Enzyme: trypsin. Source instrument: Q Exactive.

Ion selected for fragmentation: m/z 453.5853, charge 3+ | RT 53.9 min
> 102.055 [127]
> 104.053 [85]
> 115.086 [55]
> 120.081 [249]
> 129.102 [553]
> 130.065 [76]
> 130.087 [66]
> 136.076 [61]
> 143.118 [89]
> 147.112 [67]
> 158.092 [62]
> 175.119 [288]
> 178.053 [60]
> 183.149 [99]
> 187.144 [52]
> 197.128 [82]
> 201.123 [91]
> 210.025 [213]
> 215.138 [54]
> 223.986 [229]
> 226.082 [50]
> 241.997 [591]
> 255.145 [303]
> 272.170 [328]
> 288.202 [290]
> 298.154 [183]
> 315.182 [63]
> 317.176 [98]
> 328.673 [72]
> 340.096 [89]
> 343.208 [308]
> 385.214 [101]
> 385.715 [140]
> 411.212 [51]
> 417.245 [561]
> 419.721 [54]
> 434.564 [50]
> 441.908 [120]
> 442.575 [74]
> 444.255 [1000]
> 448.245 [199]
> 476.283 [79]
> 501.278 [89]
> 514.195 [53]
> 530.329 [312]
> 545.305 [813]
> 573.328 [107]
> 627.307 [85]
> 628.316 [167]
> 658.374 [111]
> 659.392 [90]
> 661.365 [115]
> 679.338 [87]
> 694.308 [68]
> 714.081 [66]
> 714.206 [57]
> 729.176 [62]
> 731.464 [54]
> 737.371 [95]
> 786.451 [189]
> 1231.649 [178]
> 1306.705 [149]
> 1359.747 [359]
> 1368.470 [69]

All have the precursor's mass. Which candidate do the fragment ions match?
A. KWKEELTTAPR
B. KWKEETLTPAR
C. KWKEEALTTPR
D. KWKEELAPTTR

It's A: KWKEELTTAPR.

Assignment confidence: confident
Peak identities:
ion	m/z
y1	175.119
y2	272.170
y3	343.208
y4	444.255
y5	545.305
b2	315.182
b2^2	158.092
y2-NH3	255.145
y7-H2O^2	385.214
b2-NH3	298.154
imm E	102.055